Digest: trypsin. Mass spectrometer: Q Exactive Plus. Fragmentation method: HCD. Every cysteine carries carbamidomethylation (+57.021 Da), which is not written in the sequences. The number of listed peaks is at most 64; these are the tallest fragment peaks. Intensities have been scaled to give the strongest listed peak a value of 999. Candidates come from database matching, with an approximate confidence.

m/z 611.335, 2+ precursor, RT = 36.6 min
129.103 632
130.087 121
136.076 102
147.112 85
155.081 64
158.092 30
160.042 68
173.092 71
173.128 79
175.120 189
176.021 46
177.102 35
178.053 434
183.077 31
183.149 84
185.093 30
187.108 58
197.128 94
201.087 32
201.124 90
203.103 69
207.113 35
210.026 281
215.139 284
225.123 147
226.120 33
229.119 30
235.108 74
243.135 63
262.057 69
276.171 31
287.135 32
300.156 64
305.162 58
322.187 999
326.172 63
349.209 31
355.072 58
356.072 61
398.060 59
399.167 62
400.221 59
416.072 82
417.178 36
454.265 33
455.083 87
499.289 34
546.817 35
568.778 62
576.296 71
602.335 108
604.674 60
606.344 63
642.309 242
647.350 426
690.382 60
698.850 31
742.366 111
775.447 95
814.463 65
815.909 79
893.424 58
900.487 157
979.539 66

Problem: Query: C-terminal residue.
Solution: Arginine (R)

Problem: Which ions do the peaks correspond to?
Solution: 158.09 (y1-NH3), 175.12 (y1), 215.14 (a2), 225.12 (b2-H2O), 243.14 (b2), 300.16 (b3), 305.16 (y2-NH3), 322.19 (y2), 326.17 (PID internal), 454.27 (KPID internal), 546.82 (y9++), 602.34 (precursor-H2O++), 647.35 (y5), 775.45 (y6), 900.49 (b8), 979.54 (y8)

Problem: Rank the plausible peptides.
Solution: ELGFKPIDFR - 99%

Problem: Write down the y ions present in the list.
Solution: y1, y2, y5, y6, y8 and y9.